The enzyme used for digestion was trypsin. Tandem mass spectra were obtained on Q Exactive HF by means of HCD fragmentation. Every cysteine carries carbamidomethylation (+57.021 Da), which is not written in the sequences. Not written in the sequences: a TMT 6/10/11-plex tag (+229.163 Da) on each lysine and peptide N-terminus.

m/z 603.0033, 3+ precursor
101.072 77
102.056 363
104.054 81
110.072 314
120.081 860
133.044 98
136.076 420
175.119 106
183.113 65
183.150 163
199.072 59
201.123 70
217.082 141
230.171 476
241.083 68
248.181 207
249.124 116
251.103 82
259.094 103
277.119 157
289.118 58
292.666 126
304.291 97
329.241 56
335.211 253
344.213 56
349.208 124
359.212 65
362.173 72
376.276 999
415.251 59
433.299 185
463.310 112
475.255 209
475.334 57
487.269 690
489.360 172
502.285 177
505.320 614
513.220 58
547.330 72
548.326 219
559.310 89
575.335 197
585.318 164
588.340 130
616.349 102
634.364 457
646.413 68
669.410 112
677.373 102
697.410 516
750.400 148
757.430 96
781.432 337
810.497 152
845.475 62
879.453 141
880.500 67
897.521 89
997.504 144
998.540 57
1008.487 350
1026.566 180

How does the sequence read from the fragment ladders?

Converting the precursor at m/z 603.0033 (3+) to neutral mass gives 1805.988 Da.

The y ions, taken from the C-terminus, build up from water plus a proton (19.018):
y1 376.276: +357.258 = K(+229.16)
y2 505.320: +129.044 = E
y3 634.364: +129.044 = maybe E
y4 781.432: +147.068 = F
y6 997.504: +216.072 = a gap, perhaps D + T, or E + S
End of the y ladder to MH+: 809.49 = a gap of unknown composition

Here is the b series, read from the N-terminus and starting from a proton (1.007):
b1 359.212: +358.205 = E with the terminal +229.16
b2 487.269: +128.057 = Q
b4 697.410: +210.141 = a gap, perhaps L/I + P
b5 810.497: +113.087 = L/I
b6 897.521: +87.024 = S
b7 1026.566: +129.045 = E

Putting the steps together: EQ[210.141]LSEF[129.044]EK. This is not a full sequence. Each L may be isoleucine.

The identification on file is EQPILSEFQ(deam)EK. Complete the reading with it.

PI weighs 210.137, for the gap of 210.141.
Q(deam) weighs 129.043, for the gap of 129.044.
Peptide mass: 1805.982 Da (calculated).

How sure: near certain, 99%
Matched peaks:
  376.28 y1
  505.32 y2
  634.36 y3
  781.43 y4
  997.50 y6
  359.21 b1
  487.27 b2
  697.41 b4
  810.50 b5
  897.52 b6
  1026.57 b7
  616.35 y3-H2O
  880.50 b6-NH3
  669.41 a4
  183.11 int LS-H2O
  199.07 int SE-H2O
  201.12 int LS
  217.08 int SE
  241.08 int Q(deam)E-H2O
  249.12 int EF-CO
  259.09 int Q(deam)E
  277.12 int EF
  101.07 immonium Q
  102.06 immonium E
  120.08 immonium F
  230.17 intact tag